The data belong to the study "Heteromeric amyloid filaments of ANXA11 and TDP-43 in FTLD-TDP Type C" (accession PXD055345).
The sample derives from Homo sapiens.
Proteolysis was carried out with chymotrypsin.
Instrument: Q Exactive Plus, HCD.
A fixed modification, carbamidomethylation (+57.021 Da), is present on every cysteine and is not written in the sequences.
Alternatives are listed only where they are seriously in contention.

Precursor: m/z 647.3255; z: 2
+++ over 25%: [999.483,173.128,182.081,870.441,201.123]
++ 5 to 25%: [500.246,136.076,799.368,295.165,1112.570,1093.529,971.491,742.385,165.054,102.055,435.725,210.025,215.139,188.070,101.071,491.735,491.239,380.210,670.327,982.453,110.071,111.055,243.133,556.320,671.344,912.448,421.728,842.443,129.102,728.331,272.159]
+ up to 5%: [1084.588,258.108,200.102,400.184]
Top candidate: SLAQRDAQELY (99%)
Modified residues: none
Chemical formula: C55H88N16O20
Bond coverage: 8 of 10
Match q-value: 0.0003
Source protein: Annexin A11 (ANXA11, P50995)
Taxon: Homo sapiens
Peptide ends: one end was not made by the enzyme
Residues the ladder does not order: S1-L2, Q4-R5
Fragment ions: 182.081: y1, 295.165: y2, 1093.529: y9, 201.123: b2, 272.159: b3, 556.320: b5, 671.344: b6, 742.385: b7, 870.441: b8, 435.725: b8(2+), 999.483: b9, 500.246: b9(2+), 1112.570: b10, 982.453: b9-NH3, 491.239: b9-H2O(2+), 491.735: b9-NH3(2+), 173.128: a2, 842.443: a8, 971.491: a9, 200.102: internal AQ, 215.139: internal EL-CO, 243.133: internal EL, 258.108: internal QE, 101.071: imm Q, 102.055: imm E, 136.076: imm Y